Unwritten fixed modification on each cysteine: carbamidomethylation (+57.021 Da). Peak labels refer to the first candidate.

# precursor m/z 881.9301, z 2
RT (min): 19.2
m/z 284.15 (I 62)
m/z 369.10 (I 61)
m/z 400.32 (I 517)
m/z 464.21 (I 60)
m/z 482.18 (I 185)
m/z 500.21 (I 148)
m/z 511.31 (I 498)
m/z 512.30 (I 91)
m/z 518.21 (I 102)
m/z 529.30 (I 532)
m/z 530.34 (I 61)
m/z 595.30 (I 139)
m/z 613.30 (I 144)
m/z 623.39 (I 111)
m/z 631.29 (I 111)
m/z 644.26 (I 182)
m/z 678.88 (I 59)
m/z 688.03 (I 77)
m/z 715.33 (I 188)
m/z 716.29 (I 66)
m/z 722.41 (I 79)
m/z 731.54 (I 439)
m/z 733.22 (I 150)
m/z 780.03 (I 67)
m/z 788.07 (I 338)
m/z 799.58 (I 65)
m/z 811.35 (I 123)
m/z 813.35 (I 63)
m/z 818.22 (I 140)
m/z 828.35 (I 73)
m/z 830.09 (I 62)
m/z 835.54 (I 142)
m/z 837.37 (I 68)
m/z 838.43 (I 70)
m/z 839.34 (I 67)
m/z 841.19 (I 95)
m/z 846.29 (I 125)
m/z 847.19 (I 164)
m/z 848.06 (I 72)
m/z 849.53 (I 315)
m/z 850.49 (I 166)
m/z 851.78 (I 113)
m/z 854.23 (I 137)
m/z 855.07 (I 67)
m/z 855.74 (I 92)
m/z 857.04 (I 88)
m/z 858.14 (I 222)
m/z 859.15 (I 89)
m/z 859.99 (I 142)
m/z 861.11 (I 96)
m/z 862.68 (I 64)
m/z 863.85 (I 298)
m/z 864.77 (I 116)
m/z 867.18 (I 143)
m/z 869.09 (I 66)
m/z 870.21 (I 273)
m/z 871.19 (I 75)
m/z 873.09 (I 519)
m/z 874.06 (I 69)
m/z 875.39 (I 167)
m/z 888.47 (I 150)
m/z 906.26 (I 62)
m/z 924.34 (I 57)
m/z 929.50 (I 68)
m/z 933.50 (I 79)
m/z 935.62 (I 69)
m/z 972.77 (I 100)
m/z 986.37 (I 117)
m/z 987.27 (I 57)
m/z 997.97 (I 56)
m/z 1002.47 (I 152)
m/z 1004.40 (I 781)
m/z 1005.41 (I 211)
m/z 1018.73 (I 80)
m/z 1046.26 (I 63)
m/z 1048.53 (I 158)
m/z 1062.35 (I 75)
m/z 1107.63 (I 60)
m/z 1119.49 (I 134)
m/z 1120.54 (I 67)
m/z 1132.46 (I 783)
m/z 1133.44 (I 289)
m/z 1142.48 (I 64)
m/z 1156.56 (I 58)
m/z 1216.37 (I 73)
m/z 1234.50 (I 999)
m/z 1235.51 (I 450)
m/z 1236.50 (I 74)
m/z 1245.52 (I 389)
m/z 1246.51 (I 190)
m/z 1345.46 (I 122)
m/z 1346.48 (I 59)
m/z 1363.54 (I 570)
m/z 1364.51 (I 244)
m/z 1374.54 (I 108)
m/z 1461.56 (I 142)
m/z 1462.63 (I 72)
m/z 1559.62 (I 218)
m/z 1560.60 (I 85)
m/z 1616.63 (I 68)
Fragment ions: 400.32 is y4, 529.30 is y5 +E, 644.26 is y6 +D, 715.33 is y7 +A, 875.39 is y8 +C, 1004.40 is y9 +E, 1132.46 is y10 +K, 1245.52 is y11 +I, 623.39 is y11²⁺, 1374.54 is y12 +E, 1461.56 is y13 +S, 731.54 is y13²⁺, 788.07 is y14²⁺ +I, 838.43 is y15²⁺ +T, 518.21 is b5, 631.29 is b6 +I, 888.47 is b8 +KE, 1048.53 is b9 +C, 1119.49 is b10 +A, 1234.50 is b11 +D, 1363.54 is b12 +E, 1559.62 is b14 +PV, 1616.63 is b15 +G, 986.37 is y9-H2O, 284.15 is b3-H2O, 500.21 is b5-H2O, 613.30 is b6-H2O, 1345.46 is b12-H2O, 873.09 is prec-H2O²⁺, 530.34 is y5 isotope, 716.29 is y7 isotope, 1005.41 is y9 isotope, 1120.54 is b10 isotope, 1133.44 is y10 isotope, 1235.51 is b11 isotope, 1246.51 is y11 isotope, 1364.51 is b12 isotope, 1462.63 is y13 isotope, 1560.60 is b14 isotope
Putative IDs:
1) STISEIKECADEPVGK: firm, 99%
Elemental formula: C73H123N19O29S | Calculated mass: 1761.8455 Da | Bond coverage: 14 of 15 | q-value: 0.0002 | Precursor neutral mass: 1761.846 Da

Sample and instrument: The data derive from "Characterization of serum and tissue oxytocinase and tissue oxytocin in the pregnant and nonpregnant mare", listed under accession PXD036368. Source organism: Equus caballus. The protease here was trypsin. Instrument | Orbitrap Fusion. Fragment m/z values are accurate only to about 0.5.